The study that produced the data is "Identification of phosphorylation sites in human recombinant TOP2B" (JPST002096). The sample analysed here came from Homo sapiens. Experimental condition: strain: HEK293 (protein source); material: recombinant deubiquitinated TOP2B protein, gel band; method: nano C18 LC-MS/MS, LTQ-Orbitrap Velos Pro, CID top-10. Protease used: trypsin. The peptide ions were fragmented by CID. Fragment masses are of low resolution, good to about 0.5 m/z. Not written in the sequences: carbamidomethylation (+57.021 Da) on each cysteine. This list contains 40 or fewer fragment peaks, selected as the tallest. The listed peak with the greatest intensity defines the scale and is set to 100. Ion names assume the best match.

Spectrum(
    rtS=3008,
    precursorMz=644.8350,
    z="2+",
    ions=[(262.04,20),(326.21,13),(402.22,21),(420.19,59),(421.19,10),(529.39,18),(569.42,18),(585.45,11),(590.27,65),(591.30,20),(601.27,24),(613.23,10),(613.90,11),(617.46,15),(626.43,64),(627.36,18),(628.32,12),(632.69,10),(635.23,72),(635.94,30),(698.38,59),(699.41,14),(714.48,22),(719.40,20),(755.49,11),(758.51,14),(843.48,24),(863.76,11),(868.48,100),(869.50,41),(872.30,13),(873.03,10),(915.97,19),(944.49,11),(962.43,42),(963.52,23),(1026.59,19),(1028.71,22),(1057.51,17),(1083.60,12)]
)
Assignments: 601.27 (y(5)); 714.48 (y(6) +I); 843.48 (y(7) +E); 1028.71 (y(9) +NA); 635.94 (prec-H2O++)
Assignment: MENAEINNIIK (confidence 70%) / something unlisted (confidence 30%)
Observed mass: 1287.655 Da